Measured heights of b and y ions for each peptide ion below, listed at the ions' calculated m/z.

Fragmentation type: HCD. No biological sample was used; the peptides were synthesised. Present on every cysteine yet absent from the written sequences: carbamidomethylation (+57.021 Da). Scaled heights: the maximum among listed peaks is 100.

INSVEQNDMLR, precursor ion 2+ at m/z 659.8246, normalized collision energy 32
<peaks>
m=905.415 i=100 y7
m=1091.515 i=68 y9
m=175.119 i=53 y1
m=228.134 i=44 b2
m=776.372 i=33 y6
m=315.166 i=24 b3
m=1004.483 i=22 y8
m=648.313 i=18 y5
m=419.243 i=16 y3
m=534.270 i=14 y4
m=288.203 i=11 y2
m=1205.558 i=11 y10
m=414.235 i=3 b4
m=502.745 i=2 y8++
m=453.211 i=1 y7++
m=324.660 i=1 y5++
m=388.690 i=1 y6++
m=900.406 i=1 b8
m=543.277 i=1 b5
</peaks>

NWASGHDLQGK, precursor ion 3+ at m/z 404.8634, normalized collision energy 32
<peaks>
m=456.730 i=100 y9++
m=421.212 i=70 y8++
m=204.134 i=40 y2
m=147.113 i=40 y1
m=349.185 i=38 y6++
m=560.304 i=33 y5
m=377.696 i=29 y7++
m=445.277 i=18 y4
m=841.416 i=13 y8
m=301.130 i=13 b2
m=754.384 i=13 y7
m=697.363 i=10 y6
m=549.770 i=8 y10++
m=332.193 i=7 y3
m=372.167 i=4 b3
m=912.453 i=3 y9
m=653.279 i=1 b6
m=533.739 i=1 b10++
m=166.600 i=1 y3++
m=768.306 i=1 b7
</peaks>

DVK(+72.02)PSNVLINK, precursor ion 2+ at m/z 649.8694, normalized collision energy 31
<peaks>
m=884.520 i=100 y8
m=415.219 i=35 b3
m=542.822 i=25 y9++
m=261.156 i=19 y2
m=215.103 i=12 b2
m=1084.636 i=10 y9
m=487.324 i=10 y4
m=374.240 i=10 y3
m=147.113 i=8 y1
m=787.467 i=7 y7
m=442.764 i=6 y8++
m=586.392 i=3 y5
m=700.435 i=2 y6
m=812.415 i=1 b7
m=925.499 i=1 b8
m=357.177 i=1 b6++
m=1038.583 i=1 b9
m=406.711 i=1 b7++
</peaks>

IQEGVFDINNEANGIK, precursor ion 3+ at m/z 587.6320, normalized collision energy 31
<peaks>
m=242.150 i=100 b2
m=745.384 i=82 y7
m=147.113 i=81 y1
m=859.427 i=80 y8
m=527.282 i=71 b5
m=502.298 i=69 y5
m=371.193 i=65 b3
m=789.378 i=56 b7
m=317.218 i=36 y3
m=631.341 i=35 y6
m=431.261 i=30 y4
m=428.214 i=28 b4
m=159.113 i=27 y3++
m=316.174 i=25 y6++
m=674.351 i=17 b6
m=260.197 i=16 y2
m=430.217 i=12 y8++
m=1087.538 i=10 y10
m=1016.505 i=6 b9
m=667.341 i=6 y12++
m=760.373 i=3 y14++
m=824.402 i=2 y15++
m=486.759 i=2 y9++
m=902.462 i=2 b8
m=544.273 i=1 y10++
m=1234.606 i=1 y11
</peaks>

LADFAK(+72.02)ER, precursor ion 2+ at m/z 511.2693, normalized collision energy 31
<peaks>
m=837.410 i=100 y6
m=175.119 i=67 y1
m=575.315 i=61 y4
m=908.447 i=54 y7
m=185.128 i=53 b2
m=304.162 i=46 y2
m=300.155 i=33 b3
m=722.383 i=30 y5
m=504.278 i=28 y3
m=419.209 i=11 y6++
m=424.213 i=2 b7++
m=847.420 i=1 b7
m=718.377 i=1 b6
m=518.261 i=1 b5
m=361.695 i=1 y5++
</peaks>

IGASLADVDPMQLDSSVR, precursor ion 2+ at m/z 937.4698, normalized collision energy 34
<peaks>
m=1032.514 i=100 y9
m=274.187 i=27 y2
m=1147.541 i=26 y10
m=1361.637 i=24 y12
m=1432.674 i=23 y13
m=175.119 i=18 y1
m=1246.610 i=18 y11
m=448.251 i=13 y4
m=329.182 i=12 b4
m=242.150 i=8 b3
m=171.113 i=7 b2
m=563.278 i=5 y5
m=1545.758 i=4 y14
m=804.421 i=4 y7
m=676.362 i=4 y6
m=935.461 i=4 y8
m=628.330 i=3 b7
m=513.303 i=2 b6
m=1632.790 i=2 y15
m=442.266 i=2 b5
</peaks>

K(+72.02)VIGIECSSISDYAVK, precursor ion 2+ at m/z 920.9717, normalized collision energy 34
<peaks>
m=300.192 i=100 b2
m=682.341 i=42 y6
m=480.282 i=32 y4
m=413.276 i=31 b3
m=969.489 i=22 y9
m=147.113 i=19 y1
m=470.297 i=19 b4
m=246.181 i=15 y2
m=882.457 i=15 y8
m=795.425 i=14 y7
m=1428.667 i=14 y13
m=317.218 i=13 y3
m=595.309 i=12 y5
m=623.821 i=12 b11++
m=583.381 i=5 b5
</peaks>